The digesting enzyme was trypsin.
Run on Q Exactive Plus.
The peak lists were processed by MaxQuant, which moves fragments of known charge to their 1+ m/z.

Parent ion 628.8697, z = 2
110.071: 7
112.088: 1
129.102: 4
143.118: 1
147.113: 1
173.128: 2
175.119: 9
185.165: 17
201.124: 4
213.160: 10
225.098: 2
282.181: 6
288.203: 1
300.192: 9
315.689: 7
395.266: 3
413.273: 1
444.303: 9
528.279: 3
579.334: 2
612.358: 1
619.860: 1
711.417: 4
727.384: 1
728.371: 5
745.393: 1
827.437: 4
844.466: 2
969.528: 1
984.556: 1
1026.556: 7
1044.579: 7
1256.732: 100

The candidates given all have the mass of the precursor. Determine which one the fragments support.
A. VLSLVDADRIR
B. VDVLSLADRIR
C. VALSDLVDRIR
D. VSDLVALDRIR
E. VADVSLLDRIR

A

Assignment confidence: 0.99
Labelled peaks:
* 112.088 = imm. R-NH3
* 173.128 = int LS-CO
* 175.119 = y1
* 185.165 = a2
* 201.124 = int LS
* 213.160 = b2
* 282.181 = b3-H2O
* 288.203 = y2
* 300.192 = b3
* 315.689 = y5(2+)
* 395.266 = b4-H2O
* 413.273 = b4
* 444.303 = y3
* 579.334 = y10(2+)
* 612.358 = y5-H2O
* 619.860 = precursor-H2O(2+)
* 727.384 = y6-H2O
* 728.371 = y6-NH3
* 745.393 = y6
* 827.437 = y7-NH3
* 844.466 = y7
* 969.528 = b9
* 1026.556 = y9-H2O
* 1044.579 = y9
* 1256.732 = precursor